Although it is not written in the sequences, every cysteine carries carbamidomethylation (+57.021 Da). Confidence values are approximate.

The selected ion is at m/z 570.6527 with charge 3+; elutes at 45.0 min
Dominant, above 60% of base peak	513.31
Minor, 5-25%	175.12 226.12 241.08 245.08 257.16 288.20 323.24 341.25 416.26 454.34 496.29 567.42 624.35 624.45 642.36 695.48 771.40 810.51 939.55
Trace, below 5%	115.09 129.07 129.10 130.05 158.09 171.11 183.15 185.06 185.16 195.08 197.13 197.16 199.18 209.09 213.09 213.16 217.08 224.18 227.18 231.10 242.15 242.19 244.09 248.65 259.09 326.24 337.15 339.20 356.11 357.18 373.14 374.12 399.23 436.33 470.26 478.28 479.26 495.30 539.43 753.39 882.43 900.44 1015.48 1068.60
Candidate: KLVLLGADEEEPQLR [99%]
Mods: none; Chemical formula: C75H128N20O25; Calculated mass: 1708.9359 Da; Bond coverage: 13 of 14; Source protein: Thiamine-triphosphatase (THTPA, Q9BU02); Position in protein: 129-143; Taxon: Homo sapiens; Measured neutral mass: 1708.936 Da; Order not fixed by the main ion series: K1-L2
Fragment matches: 129.07 -> int(GA) | 158.09 -> y1-NH3 | 171.11 -> int(LG) | 175.12 -> y1 | 185.16 -> int(LV-CO) | 199.18 -> int(LL-CO) | 213.16 -> int(LV) | 217.08 -> int(DE-CO) | 224.18 -> b2-H2O | 226.12 -> int(PQ) | 227.18 -> int(LL) | 231.10 -> int(EE-CO) | 241.08 -> int(EE-H2O) | 242.15 -> int(QL) | 242.19 -> b2 | 244.09 -> int(GAD) | 245.08 -> int(DE) | 248.65 -> y4-NH3++ | 257.16 -> y4++ | 259.09 -> int(EE) | 288.20 -> y2 | 323.24 -> b3-H2O | 326.24 -> int(LVL) | 339.20 -> int(PQL) | 341.25 -> b3 | 356.11 -> int(DEE-H2O) | 357.18 -> int(LGAD) | 373.14 -> int(GADE) | 374.12 -> int(DEE) | 399.23 -> y3-NH3 | 416.26 -> y3 | 436.33 -> b4-H2O | 454.34 -> b4 | 495.30 -> y4-H2O | 496.29 -> y4-NH3 | 513.31 -> y4 | 539.43 -> a5 | 567.42 -> b5 | 624.35 -> y5-H2O | 624.45 -> b6 | 642.36 -> y5 | 695.48 -> b7 | 753.39 -> y6-H2O | 771.40 -> y6 | 810.51 -> b8 | 882.43 -> y7-H2O | 900.44 -> y7 | 939.55 -> b9 | 1015.48 -> y8 | 1068.60 -> b10

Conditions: The sample originates from Homo sapiens. Which fragmentation method? HCD.